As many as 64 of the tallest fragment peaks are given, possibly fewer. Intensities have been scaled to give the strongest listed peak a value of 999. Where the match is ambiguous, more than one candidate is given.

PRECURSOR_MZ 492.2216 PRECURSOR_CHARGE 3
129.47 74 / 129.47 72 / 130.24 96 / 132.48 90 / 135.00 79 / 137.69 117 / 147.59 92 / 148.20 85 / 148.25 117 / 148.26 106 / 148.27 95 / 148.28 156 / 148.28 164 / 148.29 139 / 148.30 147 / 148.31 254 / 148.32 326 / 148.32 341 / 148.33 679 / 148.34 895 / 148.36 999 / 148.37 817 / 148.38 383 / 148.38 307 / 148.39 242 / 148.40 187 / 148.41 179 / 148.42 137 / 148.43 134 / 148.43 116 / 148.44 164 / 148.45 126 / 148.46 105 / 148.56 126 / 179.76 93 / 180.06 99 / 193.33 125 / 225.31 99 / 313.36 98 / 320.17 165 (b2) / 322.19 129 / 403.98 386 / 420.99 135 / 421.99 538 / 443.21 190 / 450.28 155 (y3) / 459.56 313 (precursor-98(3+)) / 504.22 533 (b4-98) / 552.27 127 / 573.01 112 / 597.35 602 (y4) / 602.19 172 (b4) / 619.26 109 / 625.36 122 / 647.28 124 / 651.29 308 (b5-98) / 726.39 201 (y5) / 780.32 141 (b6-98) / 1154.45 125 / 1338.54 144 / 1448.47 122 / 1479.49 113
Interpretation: RYS[Phospho]DFEFFRK [0.99]
Mass error: -0.8 ppm
Intensity explained: 19%
Measured neutral mass: 1473.643 Da

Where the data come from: Species listed for the study: Saccharomyces cerevisiae and Homo sapiens. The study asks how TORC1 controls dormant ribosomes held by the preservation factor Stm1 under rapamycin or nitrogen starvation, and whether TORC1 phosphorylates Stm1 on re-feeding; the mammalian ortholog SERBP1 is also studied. Experimental condition: extract: phosphopeptides (Fe(III)-IMAC enrichment). Mass spectrometer: Orbitrap Fusion Lumos.